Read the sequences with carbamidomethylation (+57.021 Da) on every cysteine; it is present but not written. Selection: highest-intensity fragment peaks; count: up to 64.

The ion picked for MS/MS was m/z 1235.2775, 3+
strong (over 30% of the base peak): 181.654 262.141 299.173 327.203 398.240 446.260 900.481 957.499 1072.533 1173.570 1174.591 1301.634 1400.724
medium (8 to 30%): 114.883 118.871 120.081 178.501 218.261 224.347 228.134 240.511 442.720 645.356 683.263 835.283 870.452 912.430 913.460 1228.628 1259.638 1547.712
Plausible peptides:
* VINAITEETGAQISIEDDGTVFVGATDGPSAQAAIDK [90%]
Modifications: none
Molecular formula: C158H255N41O61
Error: -0.1 ppm
Matched intensity: 66%
Bond coverage: 12 of 36
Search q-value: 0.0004
Species: Mycobacterium tuberculosis
Measured neutral mass: 3702.811 Da
Residues the ladder does not order: V1-N3, I5-E8, T9-F22, G24-A25, P29-A31, Q32-A33, A34-I35, D36-K37
Fragment matches: 262.141 y2+, 446.260 y4+, 645.356 y6+, 900.481 y9+, 957.499 y10+, 1072.533 y11+, 1173.570 y12+, 1301.634 y14+, 1400.724 y15+, 327.203 b3+, 398.240 b4+, 870.452 b8+, 228.134 int IN, 299.173 int INA, 120.081 imm. F

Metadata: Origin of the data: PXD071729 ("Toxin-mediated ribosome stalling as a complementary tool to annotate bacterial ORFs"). In terms of species, the sample is from Mycobacterium tuberculosis H37Rv. Peptides were generated by digestion with trypsin. Instrument for these spectra: Orbitrap Eclipse.